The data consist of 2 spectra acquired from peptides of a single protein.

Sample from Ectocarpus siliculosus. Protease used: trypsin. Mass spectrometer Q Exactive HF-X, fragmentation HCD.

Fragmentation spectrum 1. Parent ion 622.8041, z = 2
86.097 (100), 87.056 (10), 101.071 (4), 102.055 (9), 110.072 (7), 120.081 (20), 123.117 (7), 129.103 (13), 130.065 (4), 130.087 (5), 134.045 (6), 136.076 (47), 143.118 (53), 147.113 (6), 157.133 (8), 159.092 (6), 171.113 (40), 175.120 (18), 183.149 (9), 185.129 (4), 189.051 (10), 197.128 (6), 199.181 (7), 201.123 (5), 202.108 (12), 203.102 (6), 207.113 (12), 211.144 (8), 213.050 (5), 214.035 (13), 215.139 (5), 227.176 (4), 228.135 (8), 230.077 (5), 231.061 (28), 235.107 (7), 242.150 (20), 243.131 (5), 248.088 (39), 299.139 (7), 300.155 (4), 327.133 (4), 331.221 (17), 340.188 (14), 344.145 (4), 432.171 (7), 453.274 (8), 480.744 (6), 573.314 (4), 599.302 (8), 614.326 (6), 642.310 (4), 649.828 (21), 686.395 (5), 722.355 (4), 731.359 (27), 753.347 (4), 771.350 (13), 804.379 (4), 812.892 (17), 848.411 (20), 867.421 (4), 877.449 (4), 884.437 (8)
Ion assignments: 86.097 immonium L/I | 87.056 immonium N | 102.055 immonium E | 134.045 y1 | 203.102 b2 | 230.077 y2-H2O | 231.061 y2-NH3 | 248.088 y2 | 299.139 b3-H2O | 340.188 int. PIE | 344.145 y3-NH3 | 432.171 b4 | 453.274 int. PIEL | 642.310 b6 | 753.347 b7-H2O | 771.350 b7 | 867.421 b8-NH3 | 884.437 b8
Ranked matches:
  TTNDPIELIND (prob. 0.99)

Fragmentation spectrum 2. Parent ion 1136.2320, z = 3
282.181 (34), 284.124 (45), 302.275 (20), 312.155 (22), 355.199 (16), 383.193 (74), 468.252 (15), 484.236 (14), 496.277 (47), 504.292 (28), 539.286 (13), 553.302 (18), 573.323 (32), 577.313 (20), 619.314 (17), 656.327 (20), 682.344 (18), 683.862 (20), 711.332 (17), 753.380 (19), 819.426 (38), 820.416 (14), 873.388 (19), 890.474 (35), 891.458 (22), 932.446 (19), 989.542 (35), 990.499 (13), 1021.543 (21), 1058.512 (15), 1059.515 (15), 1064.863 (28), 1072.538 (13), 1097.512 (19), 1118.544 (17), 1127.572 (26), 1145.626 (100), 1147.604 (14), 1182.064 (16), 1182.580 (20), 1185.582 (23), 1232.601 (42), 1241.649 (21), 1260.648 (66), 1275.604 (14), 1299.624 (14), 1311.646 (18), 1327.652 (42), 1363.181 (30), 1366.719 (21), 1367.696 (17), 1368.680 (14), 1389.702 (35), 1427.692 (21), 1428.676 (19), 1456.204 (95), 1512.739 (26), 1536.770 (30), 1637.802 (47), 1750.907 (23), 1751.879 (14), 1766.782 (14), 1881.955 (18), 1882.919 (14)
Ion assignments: 282.181 int. PAI | 284.124 int. DPA | 312.155 b3 | 355.199 a4 | 383.193 b4 | 496.277 b5 | 504.292 y4 | 539.286 int. PAIGEA | 553.302 b6 | 573.323 y11²⁺ | 619.314 y5 | 682.344 b7 | 753.380 b8 | 819.426 y7 | 890.474 y8 | 989.542 y9 | 1064.863 y31³⁺ | 1127.572 y21²⁺ | 1145.626 y11 | 1232.601 y23-H2O²⁺ | 1241.649 y23²⁺ | 1260.648 y12 | 1327.652 y25²⁺ | 1363.181 y26²⁺ | 1389.702 y13 | 1427.692 y27²⁺ | 1456.204 y28²⁺ | 1512.739 y29²⁺ | 1536.770 y14 | 1637.802 y15 | 1750.907 y16 | 1751.879 b18-H2O | 1881.955 y17
Ranked matches:
  VDPAIGEAGDIDTSLAMLTFEN(deam)GVVATVDNSRK (prob. 0.99)

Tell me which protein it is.
Inositol 2-dehydrogenase (Esi_0022_0162, D8LIK6).

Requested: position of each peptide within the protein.
TTNDPIELIND (54-64), VDPAIGEAGDIDTSLAMLTFENGVVATVDNSRK (202-234).

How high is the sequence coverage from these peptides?
covered=44; length=337 residues; coverage=13%